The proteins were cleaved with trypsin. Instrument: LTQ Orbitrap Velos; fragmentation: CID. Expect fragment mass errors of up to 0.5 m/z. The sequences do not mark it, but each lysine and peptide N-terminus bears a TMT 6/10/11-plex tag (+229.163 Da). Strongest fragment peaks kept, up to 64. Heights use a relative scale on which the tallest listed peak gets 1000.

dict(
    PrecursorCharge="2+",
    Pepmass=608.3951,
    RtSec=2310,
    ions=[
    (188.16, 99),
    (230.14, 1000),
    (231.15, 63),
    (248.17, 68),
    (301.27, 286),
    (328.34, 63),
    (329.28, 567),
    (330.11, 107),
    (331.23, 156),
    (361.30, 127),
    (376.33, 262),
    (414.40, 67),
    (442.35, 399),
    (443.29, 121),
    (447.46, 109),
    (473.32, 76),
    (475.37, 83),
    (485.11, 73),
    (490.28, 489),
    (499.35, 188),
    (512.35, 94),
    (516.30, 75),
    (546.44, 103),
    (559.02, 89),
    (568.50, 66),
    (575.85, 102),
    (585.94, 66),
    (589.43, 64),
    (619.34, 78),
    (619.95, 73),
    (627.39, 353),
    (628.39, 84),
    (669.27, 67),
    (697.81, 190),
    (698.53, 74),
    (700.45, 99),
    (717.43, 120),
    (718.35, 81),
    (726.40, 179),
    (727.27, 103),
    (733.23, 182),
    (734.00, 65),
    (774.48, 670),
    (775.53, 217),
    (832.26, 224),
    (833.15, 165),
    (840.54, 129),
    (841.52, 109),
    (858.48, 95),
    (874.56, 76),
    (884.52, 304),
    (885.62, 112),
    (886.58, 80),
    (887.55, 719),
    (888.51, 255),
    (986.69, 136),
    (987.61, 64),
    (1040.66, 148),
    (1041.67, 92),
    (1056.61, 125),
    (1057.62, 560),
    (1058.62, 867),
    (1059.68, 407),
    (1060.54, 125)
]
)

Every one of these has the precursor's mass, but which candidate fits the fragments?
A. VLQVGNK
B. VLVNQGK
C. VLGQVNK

C

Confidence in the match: very strong
Assigned peaks: 301.27 a1 | 329.28 b1 | 376.33 y1 | 414.40 a2 | 442.35 b2 | 443.29 b2+i | 473.32 y2-NH3 | 490.28 y2 | 499.35 b3 | 589.43 y3 | 627.39 b4 | 628.39 b4+i | 698.53 a5 | 700.45 y4-NH3 | 717.43 y4 | 726.40 b5 | 727.27 b5+i | 774.48 y5 | 775.53 y5+i | 840.54 b6 | 887.55 y6 | 888.51 y6+i